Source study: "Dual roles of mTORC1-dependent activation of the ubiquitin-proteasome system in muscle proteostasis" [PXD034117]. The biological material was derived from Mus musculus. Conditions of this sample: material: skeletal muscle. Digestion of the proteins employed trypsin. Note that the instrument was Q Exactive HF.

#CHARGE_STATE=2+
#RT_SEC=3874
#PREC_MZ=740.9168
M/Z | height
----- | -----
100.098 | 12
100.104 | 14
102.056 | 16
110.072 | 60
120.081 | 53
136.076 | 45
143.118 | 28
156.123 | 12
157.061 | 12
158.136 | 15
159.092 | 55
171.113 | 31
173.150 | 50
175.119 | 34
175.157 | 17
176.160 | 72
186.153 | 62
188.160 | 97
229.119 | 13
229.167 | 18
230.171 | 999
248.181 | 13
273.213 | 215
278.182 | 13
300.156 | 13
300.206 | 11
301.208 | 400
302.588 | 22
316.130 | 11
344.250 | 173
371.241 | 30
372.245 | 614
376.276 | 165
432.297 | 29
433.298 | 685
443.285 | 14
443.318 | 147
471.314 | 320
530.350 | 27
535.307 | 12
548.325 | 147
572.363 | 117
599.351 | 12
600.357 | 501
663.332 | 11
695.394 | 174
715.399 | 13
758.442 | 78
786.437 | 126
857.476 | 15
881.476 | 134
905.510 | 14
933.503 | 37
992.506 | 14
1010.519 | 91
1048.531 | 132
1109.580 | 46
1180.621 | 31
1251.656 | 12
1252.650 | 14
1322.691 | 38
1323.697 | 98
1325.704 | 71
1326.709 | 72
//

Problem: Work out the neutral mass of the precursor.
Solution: Using (m/z − 1.00728) × 2, the mass is 1479.819 Da.

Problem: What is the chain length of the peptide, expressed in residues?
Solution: Its length is 9 residues.

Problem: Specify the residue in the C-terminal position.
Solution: Lysine, i.e. K.

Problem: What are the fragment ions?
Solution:
376.276: y1
433.298: y2
548.325: y3
695.394: y4
881.476: y5
1010.519: y6
1109.580: y7
1180.621: y8
301.208: b1
372.245: b2
471.314: b3
600.357: b4
786.437: b5
933.503: b6
1048.531: b7
992.506: y6-H2O
273.213: a1
344.250: a2
443.318: a3
572.363: a4
758.442: a5
905.510: a6
143.118: AV-CO internal
171.113: AV internal
229.119: VE internal
300.156: AVE internal
316.130: EW internal
102.056: immonium E
120.081: immonium F
159.092: immonium W
230.171: cleaved tag

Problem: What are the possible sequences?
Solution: [TMT6plex]-AAVEWFDGK[TMT6plex] (prob. 99%)

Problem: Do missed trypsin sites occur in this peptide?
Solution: Zero.